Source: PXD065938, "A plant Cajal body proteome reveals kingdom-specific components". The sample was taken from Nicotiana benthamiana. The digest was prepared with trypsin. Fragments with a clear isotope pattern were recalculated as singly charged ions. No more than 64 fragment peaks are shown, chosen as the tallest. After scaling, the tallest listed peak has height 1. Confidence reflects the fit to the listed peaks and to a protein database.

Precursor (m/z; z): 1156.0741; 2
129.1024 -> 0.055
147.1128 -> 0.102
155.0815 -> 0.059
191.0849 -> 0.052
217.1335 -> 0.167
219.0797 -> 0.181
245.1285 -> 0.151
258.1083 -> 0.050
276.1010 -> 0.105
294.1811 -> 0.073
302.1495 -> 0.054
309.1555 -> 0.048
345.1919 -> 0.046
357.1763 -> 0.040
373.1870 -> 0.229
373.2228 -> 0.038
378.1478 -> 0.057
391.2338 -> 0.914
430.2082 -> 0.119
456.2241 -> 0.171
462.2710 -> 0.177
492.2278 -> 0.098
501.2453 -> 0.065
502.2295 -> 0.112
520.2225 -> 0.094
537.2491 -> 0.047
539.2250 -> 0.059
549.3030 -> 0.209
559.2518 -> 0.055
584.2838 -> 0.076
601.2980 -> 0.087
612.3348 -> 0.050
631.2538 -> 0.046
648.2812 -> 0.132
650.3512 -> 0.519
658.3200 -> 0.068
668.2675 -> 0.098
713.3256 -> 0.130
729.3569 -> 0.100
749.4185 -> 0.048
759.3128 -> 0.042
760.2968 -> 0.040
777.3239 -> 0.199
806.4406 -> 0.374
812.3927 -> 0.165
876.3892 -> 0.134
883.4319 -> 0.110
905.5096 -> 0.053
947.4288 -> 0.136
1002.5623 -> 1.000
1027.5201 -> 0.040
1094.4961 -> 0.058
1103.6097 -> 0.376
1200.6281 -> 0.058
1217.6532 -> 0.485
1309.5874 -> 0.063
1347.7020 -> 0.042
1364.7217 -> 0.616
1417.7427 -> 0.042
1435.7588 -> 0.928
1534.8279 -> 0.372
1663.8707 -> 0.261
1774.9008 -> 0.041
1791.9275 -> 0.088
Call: M[Oxidation]AGPFQEVAFNTPVGVTSAPFK - 99%
Formula: C106H159N25O31S
Theoretical neutral mass: 2310.1355 Da
Matched intensity: 94%
Backbone bonds with an ion: 19 of 21
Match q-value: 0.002
Precursor neutral mass: 2310.134 Da
Stretches of unproven order: M1-A2, P4-F5
Fragment matches:
129.1024 y1-H2O+
147.1128 y1+
155.0815 b2-CH4SO+
191.0849 a2+
217.1335 internal PF-CO
219.0797 b2+
245.1285 internal PF
258.1083 internal QE
276.1010 b3+
294.1811 y2+
302.1495 internal GPF
309.1555 b4-CH4SO+
357.1763 internal QEV
373.1870 internal PFQ
373.2228 y3-H2O+
391.2338 y3+
430.2082 internal GPFQ
456.2241 b5-CH4SO+
462.2710 y4+
492.2278 a5+
502.2295 internal PFQE
520.2225 b5+
549.3030 y5+
584.2838 b6-CH4SO+
601.2980 internal PFQEV
631.2538 b6-NH3+
648.2812 b6+
650.3512 y6+
713.3256 b7-CH4SO+
749.4185 y7+
759.3128 b7-H2O+
760.2968 b7-NH3+
777.3239 b7+
806.4406 y8+
812.3927 b8-CH4SO+
876.3892 b8+
883.4319 b9-CH4SO+
905.5096 y9+
947.4288 b9+
1002.5623 y10+
1094.4961 b10+
1103.6097 y11+
1200.6281 y12-NH3+
1217.6532 y12+
1309.5874 b12+
1347.7020 y13-NH3+
1364.7217 y13+
1417.7427 y14-H2O+
1435.7588 y14+
1534.8279 y15+
1663.8707 y16+
1774.9008 y17-NH3+
1791.9275 y17+